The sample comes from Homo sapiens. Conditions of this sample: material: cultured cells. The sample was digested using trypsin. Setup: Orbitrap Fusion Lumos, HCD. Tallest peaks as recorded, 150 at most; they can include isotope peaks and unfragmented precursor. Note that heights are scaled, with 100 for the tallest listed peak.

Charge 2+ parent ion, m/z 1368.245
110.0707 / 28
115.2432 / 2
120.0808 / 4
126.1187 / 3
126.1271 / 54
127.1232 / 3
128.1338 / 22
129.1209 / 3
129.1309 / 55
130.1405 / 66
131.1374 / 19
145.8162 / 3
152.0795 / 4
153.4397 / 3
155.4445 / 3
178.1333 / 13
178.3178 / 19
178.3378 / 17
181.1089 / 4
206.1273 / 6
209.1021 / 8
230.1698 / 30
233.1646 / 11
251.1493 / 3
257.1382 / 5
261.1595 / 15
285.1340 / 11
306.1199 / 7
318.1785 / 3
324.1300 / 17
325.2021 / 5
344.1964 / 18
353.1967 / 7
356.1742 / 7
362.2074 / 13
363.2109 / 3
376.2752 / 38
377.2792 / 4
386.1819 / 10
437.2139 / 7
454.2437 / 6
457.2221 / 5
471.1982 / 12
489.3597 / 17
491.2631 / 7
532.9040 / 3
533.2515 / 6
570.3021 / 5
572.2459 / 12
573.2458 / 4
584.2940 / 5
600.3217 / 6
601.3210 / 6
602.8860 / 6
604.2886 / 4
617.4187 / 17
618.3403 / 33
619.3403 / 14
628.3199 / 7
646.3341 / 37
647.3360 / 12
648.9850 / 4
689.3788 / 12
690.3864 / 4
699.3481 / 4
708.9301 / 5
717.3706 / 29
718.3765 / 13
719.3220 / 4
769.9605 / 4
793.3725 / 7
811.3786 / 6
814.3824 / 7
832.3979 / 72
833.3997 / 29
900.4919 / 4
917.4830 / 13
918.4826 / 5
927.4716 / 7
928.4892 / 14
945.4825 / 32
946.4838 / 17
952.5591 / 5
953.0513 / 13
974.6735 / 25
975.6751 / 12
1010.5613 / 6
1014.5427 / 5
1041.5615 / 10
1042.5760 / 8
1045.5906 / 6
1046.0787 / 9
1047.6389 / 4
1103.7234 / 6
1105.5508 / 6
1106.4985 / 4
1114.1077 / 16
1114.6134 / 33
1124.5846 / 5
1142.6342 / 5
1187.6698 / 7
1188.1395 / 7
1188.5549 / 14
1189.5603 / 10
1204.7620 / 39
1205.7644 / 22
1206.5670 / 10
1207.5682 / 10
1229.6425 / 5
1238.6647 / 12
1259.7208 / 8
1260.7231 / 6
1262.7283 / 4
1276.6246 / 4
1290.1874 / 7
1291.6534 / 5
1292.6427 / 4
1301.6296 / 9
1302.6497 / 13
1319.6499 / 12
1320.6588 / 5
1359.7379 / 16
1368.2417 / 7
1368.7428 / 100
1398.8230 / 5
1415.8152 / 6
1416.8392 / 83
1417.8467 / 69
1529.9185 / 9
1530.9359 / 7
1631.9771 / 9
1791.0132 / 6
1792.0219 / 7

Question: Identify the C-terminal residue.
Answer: It is lysine (K).

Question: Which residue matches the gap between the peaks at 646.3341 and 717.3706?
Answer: Delta = 71.0365; match: alanine (A) (residue mass 71.0371).

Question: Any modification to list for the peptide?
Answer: Yes - carbamidomethylation on C9, a TMT 6/10/11-plex tag on K16 and a TMT 6/10/11-plex tag on K19.

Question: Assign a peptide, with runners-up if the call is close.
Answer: LFTFHADIC(+57.02)TLPDTEK(+229.16)QIK(+229.16)
Reliability: very high, 99%

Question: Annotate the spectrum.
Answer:
mz,ion
376.2752,y1 +K(+229.16)
489.3597,y2 +I
617.4187,y3 +Q
974.6735,y4 +K(+229.16)
1103.7234,y5 +E
1204.7620,y6 +T
1416.8392,y8 +PD
1529.9185,y9 +L
1791.0132,y11 +C(+57.02)T
952.5591,y12 2+ +I
1045.5906,y14 2+ +AD
1114.1077,y15 2+ +H
261.1595,b2 +LF
362.2074,b3 +T
646.3341,b5 +FH
717.3706,b6 +A
832.3979,b7 +D
945.4825,b8 +I
1206.5670,b10 +C(+57.02)T
1319.6499,b11 +L
1398.8230,y8-H2O
1229.6425,y17-NH3 2+
344.1964,b3-H2O
491.2631,b4-H2O
628.3199,b5-H2O
814.3824,b7-H2O
927.4716,b8-H2O
1188.5549,b10-H2O
1301.6296,b11-H2O
233.1646,a2
618.3403,a5
689.3788,a6
917.4830,a8
1291.6534,a11
1359.7379,precursor-NH3 2+
1368.2417,precursor 2+
181.1089,int(HA-CO)
209.1021,int(HA)
257.1382,int(FH-CO)
285.1340,int(FH)
324.1300,int(HAD)
356.1742,int(FHA)
386.1819,int(TFH)
437.2139,int(HADI)
457.2221,int(TFHA)
471.1982,int(FHAD)
533.2515,int(FTFH)
928.4892,int(PDTEK(+229.16)Q)
110.0707,H immonium
120.0808,F immonium
230.1698,cleaved tag
126.1187,tag reporter
126.1271,tag reporter
127.1232,tag reporter
128.1338,tag reporter
129.1309,tag reporter
130.1405,tag reporter
131.1374,tag reporter
363.2109,b3 M+1
377.2792,y1 M+1
619.3403,a5 M+1
647.3360,b5 M+1
690.3864,a6 M+1
718.3765,b6 M+1
833.3997,b7 M+1
918.4826,a8 M+1
946.4838,b8 M+1
975.6751,y4 M+1
1114.6134,y15 2+ M+1
1189.5603,b10-H2O M+1
1205.7644,y6 M+1
1207.5682,b10 M+1
1320.6588,b11 M+1
1417.8467,y8 M+1
1792.0219,y11 M+1

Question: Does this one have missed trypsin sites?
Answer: 1 in total, after K16.

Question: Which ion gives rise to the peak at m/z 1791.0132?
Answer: m/z 1791.0132 is y11: the last 11 residues (CTLPDTEKQIK), charge 1+.

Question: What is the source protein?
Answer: Albumin (ALB, P02769, Bos taurus), residues 529 to 547.

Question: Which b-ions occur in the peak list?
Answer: b2, b3, b5, b6, b7, b8, b10 and b11.